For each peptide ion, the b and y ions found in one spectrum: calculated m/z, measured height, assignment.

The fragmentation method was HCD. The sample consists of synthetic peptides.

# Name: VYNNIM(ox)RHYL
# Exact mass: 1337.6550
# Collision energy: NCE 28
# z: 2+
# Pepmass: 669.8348
idx|m/e|norm. int.|Ion
1|263.139|32|b2
2|295.165|38|y2
3|377.182|13|b3
4|522.756|55|b8^2
5|538.769|63|y8^2
6|604.287|100|b9^2
7|620.301|80|y9^2
8|735.361|39|y5
9|848.445|15|y6
10|962.488|17|y7
11|1044.504|49|b8
12|1076.531|62|y8
//

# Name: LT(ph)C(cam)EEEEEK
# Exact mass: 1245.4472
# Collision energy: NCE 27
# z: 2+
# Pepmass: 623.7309
idx|m/e|norm. int.|Ion
1|147.113|19|y1
2|276.155|32|y2
3|295.105|27|b2
4|405.198|17|y3
5|455.136|2|b3
6|476.682|36|y7^2
7|534.241|21|y4
8|584.179|2|b4
9|663.283|36|y5
10|713.221|2|b5
11|792.326|60|y6
12|952.356|100|y7
13|971.306|2|b7
14|1133.370|24|y8
//

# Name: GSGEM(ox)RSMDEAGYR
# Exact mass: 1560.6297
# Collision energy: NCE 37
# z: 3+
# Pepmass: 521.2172
idx|m/e|norm. int.|Ion
1|145.061|34|b2
2|175.119|43|y1
3|202.082|3|b3
4|338.182|9|y2
5|395.204|76|y3
6|466.241|100|y4
7|542.746|22|y9^2
8|595.283|75|y5
9|616.263|28|y10^2
10|634.261|6|b6
11|680.785|9|y11^2
12|709.295|26|y12^2
13|710.310|71|y6
14|721.293|6|b7
15|841.351|15|y7
16|928.383|16|y8
17|967.361|3|b9
//

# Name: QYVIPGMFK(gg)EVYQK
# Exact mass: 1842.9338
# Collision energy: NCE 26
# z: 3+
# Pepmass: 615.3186
idx|m/e|norm. int.|Ion
1|147.113|9|y1
2|275.171|2|y2
3|292.129|4|b2
4|391.198|6|b3
5|438.235|7|y3
6|454.745|3|y6^2
7|504.282|4|b4
8|528.280|9|y7^2
9|537.303|5|y4
10|593.800|3|y8^2
11|658.356|2|b6
12|666.346|11|y5
13|670.837|100|y10^2
14|727.379|20|y11^2
15|776.913|5|y12^2
16|789.396|2|b7
17|908.484|7|y6
18|1055.552|5|y7
19|1340.667|3|y10
//

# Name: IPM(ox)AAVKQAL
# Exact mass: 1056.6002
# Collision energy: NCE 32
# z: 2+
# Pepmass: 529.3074
idx|m/e|norm. int.|Ion
1|132.102|7|y1
2|203.139|7|y2
3|211.144|5|b2
4|331.198|4|y3
5|424.239|3|y8^2
6|428.241|1|b8^2
7|429.217|2|b4
8|459.293|8|y4
9|463.760|6|b9^2
10|472.765|100|y9^2
11|500.254|4|b5
12|558.361|5|y5
13|599.322|7|b6
14|629.398|5|y6
15|700.435|13|y7
16|727.417|3|b7
17|847.471|9|y8
18|944.523|4|y9
//

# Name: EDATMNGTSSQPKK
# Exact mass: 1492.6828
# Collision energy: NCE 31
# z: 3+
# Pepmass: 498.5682
idx|m/e|norm. int.|Ion
1|147.113|29|y1
2|245.077|22|b2
3|275.208|5|y2
4|316.114|3|b3
5|337.695|9|y6^2
6|372.261|90|y3
7|388.219|88|y7^2
8|416.730|48|y8^2
9|417.162|18|b4
10|473.751|91|y9^2
11|500.319|32|y4
12|539.271|100|y10^2
13|548.202|8|b5
14|587.351|86|y5
15|589.795|53|y11^2
16|625.314|34|y12^2
17|662.245|48|b6
18|674.383|78|y6
19|682.827|10|y13^2
20|719.266|56|b7
21|775.431|100|y7
22|832.452|62|y8
23|946.495|57|y9
24|1077.536|9|y10
//

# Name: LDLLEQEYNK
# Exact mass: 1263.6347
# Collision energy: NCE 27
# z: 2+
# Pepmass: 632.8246
idx|m/e|norm. int.|Ion
1|147.113|6|y1
2|229.118|42|b2
3|261.156|14|y2
4|342.202|57|b3
5|424.219|13|y3
6|455.286|7|b4
7|462.227|3|y7^2
8|518.769|12|y8^2
9|553.262|14|y4
10|584.329|4|b5
11|681.320|28|y5
12|712.388|1|b6
13|810.363|100|y6
14|841.430|3|b7
15|923.447|67|y7
16|1004.494|2|b8
17|1036.531|39|y8
18|1151.558|27|y9
//

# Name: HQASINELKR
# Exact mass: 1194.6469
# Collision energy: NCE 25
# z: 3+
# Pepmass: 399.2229
idx|m/e|norm. int.|Ion
1|175.119|29|y1
2|208.653|21|y3^2
3|212.601|7|b4^2
4|266.125|43|b2
5|303.214|36|y2
6|330.195|29|y5^2
7|337.162|14|b3
8|386.737|14|y6^2
9|416.298|57|y3
10|424.194|100|b4
11|430.253|14|y7^2
12|465.772|64|y8^2
13|529.801|36|y9^2
14|537.278|36|b5
15|545.341|57|y4
16|651.321|21|b6
17|659.383|86|y5
18|780.363|14|b7
19|859.500|14|y7
//

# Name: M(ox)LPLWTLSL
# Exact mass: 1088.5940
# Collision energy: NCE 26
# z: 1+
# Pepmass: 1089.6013
idx|m/e|norm. int.|Ion
1|261.127|19|b2
2|358.180|18|b3
3|471.264|41|b4
4|619.345|26|y5
5|657.343|65|b5
6|758.391|68|b6
7|829.482|100|y7
8|871.475|50|b7
9|958.507|99|b8
//

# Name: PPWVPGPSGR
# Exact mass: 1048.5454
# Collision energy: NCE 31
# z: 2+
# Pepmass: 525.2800
idx|m/e|norm. int.|Ion
1|175.119|1|y1
2|195.113|3|b2
3|285.653|5|y6^2
4|335.188|1|y7^2
5|381.192|11|b3
6|416.225|1|y4
7|473.247|3|y5
8|476.754|17|y9^2
9|480.261|18|b4
10|570.299|100|y6
11|634.335|1|b6
12|669.368|17|y7
13|855.447|17|y8
14|952.500|17|y9
//